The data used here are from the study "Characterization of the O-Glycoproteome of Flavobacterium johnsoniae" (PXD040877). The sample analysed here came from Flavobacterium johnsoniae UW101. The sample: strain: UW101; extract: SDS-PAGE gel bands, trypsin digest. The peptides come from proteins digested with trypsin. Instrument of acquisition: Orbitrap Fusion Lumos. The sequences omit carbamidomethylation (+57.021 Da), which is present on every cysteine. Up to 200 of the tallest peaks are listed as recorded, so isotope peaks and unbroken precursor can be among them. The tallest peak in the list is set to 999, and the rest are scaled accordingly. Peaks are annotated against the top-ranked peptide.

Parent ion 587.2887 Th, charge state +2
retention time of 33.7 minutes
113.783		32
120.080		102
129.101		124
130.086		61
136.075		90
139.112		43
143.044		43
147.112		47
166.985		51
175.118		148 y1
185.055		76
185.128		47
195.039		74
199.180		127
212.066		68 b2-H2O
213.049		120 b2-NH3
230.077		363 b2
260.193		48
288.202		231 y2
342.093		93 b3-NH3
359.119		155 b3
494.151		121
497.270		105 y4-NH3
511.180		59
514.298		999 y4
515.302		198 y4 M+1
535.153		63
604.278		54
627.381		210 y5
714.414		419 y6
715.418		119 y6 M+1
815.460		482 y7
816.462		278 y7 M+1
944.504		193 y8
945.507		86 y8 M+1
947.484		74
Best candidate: DNETSIPEIR
Confidence in the match: high, 99%
Close rivals: none
PTMs: none
Matched intensity: 76%
Protein: asparagine synthase (glutamine-hydrolyzing) (Fjoh_2251, A5FHN9)
Taxon: Flavobacterium johnsoniae
Order not fixed by the main ion series: D1-N2, P7-E8